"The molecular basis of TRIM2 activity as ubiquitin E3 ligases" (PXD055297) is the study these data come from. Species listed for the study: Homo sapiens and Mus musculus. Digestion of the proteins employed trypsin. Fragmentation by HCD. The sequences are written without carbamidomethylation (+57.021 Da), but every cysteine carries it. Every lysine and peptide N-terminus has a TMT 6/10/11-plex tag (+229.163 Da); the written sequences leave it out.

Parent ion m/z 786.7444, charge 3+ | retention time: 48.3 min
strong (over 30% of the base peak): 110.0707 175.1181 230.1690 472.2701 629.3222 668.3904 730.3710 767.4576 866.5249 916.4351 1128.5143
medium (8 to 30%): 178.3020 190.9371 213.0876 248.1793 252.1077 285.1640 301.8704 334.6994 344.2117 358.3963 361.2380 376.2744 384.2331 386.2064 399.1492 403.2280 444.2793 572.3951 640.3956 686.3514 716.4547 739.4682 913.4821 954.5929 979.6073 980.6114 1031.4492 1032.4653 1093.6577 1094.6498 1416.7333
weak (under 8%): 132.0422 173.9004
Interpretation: NQPVVVLNHPDADTPEVER, probability 99%
Precursor mass error: -2.7 ppm | Matched intensity: 73% | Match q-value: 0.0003 | Neutral mass: 2357.211 Da | Order taken from the database: P3-V4, P10-D11, A12-D13, P15-E16, V17-E18
Fragment ions: imm(H) (110.0707) | y1 (175.1181) | internal PD (213.0876) | cleaved tag (230.1690) | internal NH (252.1077) | b1 (344.2117) | internal PDAD (399.1492) | y3 (403.2280) | a2 (444.2793) | b2 (472.2701) | y5 (629.3222) | a4 (640.3956) | b4 (668.3904) | y6 (730.3710) | a5 (739.4682) | b5 (767.4576) | b6 (866.5249) | y8 (916.4351) | b7 (979.6073) | b8 (1093.6577) | y10 (1128.5143)